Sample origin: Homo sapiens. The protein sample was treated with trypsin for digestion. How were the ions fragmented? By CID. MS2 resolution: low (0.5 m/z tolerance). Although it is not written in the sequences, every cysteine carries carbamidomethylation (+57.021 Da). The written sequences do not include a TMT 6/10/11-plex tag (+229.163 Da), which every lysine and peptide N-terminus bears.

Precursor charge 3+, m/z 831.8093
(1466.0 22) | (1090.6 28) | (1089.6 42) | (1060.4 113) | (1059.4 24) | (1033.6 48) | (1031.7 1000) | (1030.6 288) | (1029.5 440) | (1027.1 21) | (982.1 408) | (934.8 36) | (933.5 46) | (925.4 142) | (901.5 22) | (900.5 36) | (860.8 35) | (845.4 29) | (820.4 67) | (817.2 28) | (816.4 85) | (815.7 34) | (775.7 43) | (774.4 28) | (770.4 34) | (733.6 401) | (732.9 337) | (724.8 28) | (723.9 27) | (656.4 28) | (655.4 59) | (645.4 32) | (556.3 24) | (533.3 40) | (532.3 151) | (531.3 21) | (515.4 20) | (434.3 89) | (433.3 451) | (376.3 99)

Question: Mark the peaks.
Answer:
- y2+, 433.3
- b7+, 1029.5
- y12++, 732.9
- b7+ iso1, 1030.6
- y3+, 532.3
- b15++, 925.4
- y1+, 376.3
- y2+ iso1, 434.3
- b13-H2O++ or b13-NH3++, 816.4
- b4+, 655.4
- b12++, 775.7
- y3+ iso1, 533.3
- b6+, 900.5
- y4+, 645.4
- y6+, 845.4
- y5+, 774.4
- b11++, 724.8
- b4+ iso1, 656.4
- y12-H2O++, 723.9
- b3+, 556.3
- b6+ iso1, 901.5

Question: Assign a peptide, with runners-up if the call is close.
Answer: NVIVNMEPPPQTVAELVGK, probability 99%